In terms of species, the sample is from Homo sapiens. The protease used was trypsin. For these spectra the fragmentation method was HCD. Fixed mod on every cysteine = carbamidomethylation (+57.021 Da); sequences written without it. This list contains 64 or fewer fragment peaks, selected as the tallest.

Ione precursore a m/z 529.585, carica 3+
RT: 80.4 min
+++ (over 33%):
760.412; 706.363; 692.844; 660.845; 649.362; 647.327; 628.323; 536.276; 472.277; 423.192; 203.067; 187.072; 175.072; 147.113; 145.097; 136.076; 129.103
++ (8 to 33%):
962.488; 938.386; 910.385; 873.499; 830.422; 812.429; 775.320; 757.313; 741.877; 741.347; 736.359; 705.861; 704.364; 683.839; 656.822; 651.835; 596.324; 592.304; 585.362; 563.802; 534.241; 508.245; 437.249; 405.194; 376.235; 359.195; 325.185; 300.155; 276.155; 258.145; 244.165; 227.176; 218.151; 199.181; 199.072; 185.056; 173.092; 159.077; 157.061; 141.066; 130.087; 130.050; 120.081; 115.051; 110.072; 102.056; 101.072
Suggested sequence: DSEERASYILM(ox)EK
Confidence in the match: 0.99
Intensity explained: 62% | Taxon: Homo sapiens | Order not fixed by the main ion series: R5-S7
Annotated peaks:
102.056: imm. E
129.103: y1-H2O
130.087: y1-NH3
136.076: imm. Y
141.066: internal-AS-H2O
147.113: y1
159.077: internal-AS
175.072: a2
185.056: b2-H2O
199.181: internal-IL-CO
203.067: b2
227.176: internal-IL
258.145: y2-H2O
276.155: y2
325.185: y5++
359.195: y3-CH4SO
423.192: y3
472.277: y4-CH4SO
536.276: y4
563.802: y9++
585.362: y5-CH4SO
596.324: y10-CH4SO++
628.323: y10++
649.362: y5
660.845: y11-CH4SO++
683.839: y11-H2O++
692.844: y11++
704.364: y12-CH4SO++
736.359: y12++
757.313: b7-H2O
775.320: b7
812.429: y6
938.386: b8